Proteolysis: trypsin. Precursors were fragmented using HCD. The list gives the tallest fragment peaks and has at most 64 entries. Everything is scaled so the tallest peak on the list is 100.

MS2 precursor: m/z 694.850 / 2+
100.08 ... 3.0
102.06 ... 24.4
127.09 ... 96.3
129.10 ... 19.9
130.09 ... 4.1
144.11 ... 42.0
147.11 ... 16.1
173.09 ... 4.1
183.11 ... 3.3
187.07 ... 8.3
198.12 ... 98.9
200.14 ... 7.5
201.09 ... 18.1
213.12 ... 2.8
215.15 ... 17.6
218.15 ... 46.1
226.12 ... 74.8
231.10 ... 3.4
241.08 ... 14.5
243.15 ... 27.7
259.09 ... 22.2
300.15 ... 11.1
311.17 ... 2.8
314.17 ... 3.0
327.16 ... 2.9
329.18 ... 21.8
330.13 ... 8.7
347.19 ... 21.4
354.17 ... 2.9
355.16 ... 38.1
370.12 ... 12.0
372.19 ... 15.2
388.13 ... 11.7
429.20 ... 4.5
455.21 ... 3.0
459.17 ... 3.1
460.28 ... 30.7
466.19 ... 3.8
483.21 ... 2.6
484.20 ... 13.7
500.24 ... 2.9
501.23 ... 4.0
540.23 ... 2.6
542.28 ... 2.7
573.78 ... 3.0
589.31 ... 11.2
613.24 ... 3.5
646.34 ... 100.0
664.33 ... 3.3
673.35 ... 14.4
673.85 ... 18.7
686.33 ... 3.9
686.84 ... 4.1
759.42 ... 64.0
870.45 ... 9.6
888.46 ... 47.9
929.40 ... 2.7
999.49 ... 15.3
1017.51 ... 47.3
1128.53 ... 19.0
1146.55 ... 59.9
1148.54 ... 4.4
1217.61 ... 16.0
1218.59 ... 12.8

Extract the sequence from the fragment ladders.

The precursor's neutral mass is 1387.685 Da, given m/z 694.850 and charge 2+.

y series | from C-terminus | start H2O + H+ (19.018):
y1 147.11: +128.09 = K
y2 218.15: +71.04 = A
y3 347.19: +129.04 = E
y4 460.28: +113.09 = L/I
y5 589.31: +129.03 = E
y6 646.34: +57.03 = G
y7 759.42: +113.08 = L/I
y8 888.46: +129.04 = E
y9 1017.51: +129.05 = E
y10 1146.55: +129.04 = E
Interval from the last y ion to the full peptide (MH+): 242.14 = perhaps E + L/I, or K + N (order unknown)

b series, read from the N-terminus, starting from a proton (1.007):
b2 243.15: +242.14 = perhaps E + L/I, or K + N (order unknown)
b3 372.19: +129.04 = E
b4 501.23: +129.04 = E

These steps get as far as {242.14}EEELGELEAK, leaving the gaps open. Leu and Ile weigh the same, so both are written L.

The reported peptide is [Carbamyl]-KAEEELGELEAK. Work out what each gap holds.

[Carbamyl]-KA weighs 242.138, for the gap of 242.14.
Peptide mass: 1387.683 Da (calculated).

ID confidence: 85%
Also possible: K[Carbamyl]AEEELGELEAK (confidence 15%)
Interpreted peaks (best match): 646.34 is y6, 226.12 is b2-NH3, 759.42 is y7, 1146.55 is y10, 888.46 is y8, 1017.51 is y9, 218.15 is y2, 144.11 is a1, 355.16 is b3-NH3, 460.28 is y4, 243.15 is b2, 102.06 is imm E, 259.09 is internal-EE, 329.18 is y3-H2O, 347.19 is y3, 129.10 is y1-H2O, 1128.53 is y10-H2O, 201.09 is internal-AE, 215.15 is a2, 147.11 is y1, 999.49 is y9-H2O, 372.19 is b3, 241.08 is internal-EE-H2O, 484.20 is b4-NH3, 370.12 is internal-EEE-H2O, 388.13 is internal-EEE, 589.31 is y5, 300.15 is internal-ELG, 870.45 is y8-H2O, 330.13 is internal-AEE, 187.07 is internal-GE, 200.14 is y2-H2O, 429.20 is internal-EELG, 173.09 is internal-AE-CO, 130.09 is y1-NH3, 686.84 is precursor-NH3^2 isotope, 501.23 is b4, 686.33 is precursor-NH3^2, 613.24 is b5-NH3, 231.10 is internal-EE-CO, 459.17 is internal-AEEE, 573.78 is y10^2, 314.17 is internal-LEA